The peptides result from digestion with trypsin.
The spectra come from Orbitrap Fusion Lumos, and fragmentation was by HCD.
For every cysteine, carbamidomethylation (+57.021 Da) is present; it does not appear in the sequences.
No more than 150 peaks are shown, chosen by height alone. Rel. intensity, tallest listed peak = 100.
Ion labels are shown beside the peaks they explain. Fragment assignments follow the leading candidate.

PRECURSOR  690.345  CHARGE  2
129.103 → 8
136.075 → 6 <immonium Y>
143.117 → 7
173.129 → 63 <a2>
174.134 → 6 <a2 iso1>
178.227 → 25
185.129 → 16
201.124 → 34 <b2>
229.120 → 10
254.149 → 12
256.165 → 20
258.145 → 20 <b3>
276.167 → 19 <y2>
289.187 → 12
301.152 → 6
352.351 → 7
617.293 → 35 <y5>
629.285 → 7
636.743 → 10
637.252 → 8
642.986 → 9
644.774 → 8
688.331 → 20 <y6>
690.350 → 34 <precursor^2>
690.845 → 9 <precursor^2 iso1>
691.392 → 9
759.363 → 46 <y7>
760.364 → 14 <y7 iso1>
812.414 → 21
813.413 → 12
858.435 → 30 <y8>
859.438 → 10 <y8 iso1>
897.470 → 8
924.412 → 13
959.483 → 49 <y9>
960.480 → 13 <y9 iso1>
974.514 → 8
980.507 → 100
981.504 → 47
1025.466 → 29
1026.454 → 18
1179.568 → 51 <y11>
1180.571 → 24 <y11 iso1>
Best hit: TVGYTVAAPEDTR, very high
Chemical formula: C59H94N16O22
Matched intensity: 53%
Backbone bonds with an ion: 8 of 12
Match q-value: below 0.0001
Order not fixed by the main ion series: T1-V2, P9-D11, T12-R13